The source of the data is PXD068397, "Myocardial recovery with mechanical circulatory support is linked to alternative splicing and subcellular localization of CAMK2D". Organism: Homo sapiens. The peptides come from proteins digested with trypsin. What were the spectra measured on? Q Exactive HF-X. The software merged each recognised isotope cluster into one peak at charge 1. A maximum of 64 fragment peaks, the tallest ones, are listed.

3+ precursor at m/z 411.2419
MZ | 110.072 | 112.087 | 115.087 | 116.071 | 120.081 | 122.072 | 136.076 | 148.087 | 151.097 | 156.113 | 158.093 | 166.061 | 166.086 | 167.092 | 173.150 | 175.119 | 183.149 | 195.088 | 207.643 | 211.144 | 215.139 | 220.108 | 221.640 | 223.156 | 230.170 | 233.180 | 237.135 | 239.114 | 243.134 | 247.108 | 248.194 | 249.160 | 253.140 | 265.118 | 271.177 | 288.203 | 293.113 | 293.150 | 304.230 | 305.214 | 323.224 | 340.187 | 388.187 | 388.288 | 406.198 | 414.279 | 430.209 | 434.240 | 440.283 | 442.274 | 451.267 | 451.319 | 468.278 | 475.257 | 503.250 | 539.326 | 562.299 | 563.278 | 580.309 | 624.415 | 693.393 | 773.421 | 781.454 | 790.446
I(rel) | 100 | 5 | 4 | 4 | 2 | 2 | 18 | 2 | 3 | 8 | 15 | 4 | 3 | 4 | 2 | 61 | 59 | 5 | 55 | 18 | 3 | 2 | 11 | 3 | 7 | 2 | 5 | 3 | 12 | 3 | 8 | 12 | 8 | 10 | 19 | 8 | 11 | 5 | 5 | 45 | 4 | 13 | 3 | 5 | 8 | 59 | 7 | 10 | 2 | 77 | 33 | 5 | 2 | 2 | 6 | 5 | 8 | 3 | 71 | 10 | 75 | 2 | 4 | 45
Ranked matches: {"[TMTpro]-HPLEYLR": "high"}
Mods: a TMTpro tag on the N-terminus | Share of listed intensity explained: 81% | Cleavages seen: 6 of 6 | From protein: Asparaginyl-tRNA synthetase (NARS2, Q96I59) | Protein's organism: Homo sapiens | Order not shown by the fragments: none
Identified fragments: y1 = 175.119, y2 = 288.203, y3 = 451.267, y4 = 580.309, y5 = 693.393, y6 = 790.446, b1 = 442.274, b1²⁺ = 221.640, b2 = 539.326, b4 = 781.454, y1-NH3 = 158.093, y2-NH3 = 271.177, y3-NH3 = 434.240, y4-H2O = 562.299, y4-NH3 = 563.278, y6-NH3 = 773.421, a1 = 414.279, a3 = 624.415, internal PL-CO = 183.149, internal PL = 211.144, internal LE-CO = 215.139, internal LE = 243.134, internal EY-CO = 265.118, internal EY = 293.113, internal PLE = 340.187, internal LEY-H2O = 388.187, internal LEY = 406.198, internal PLEY = 503.250, immonium H = 110.072, immonium R-NH3 = 112.087, immonium Y = 136.076, intact tag = 305.214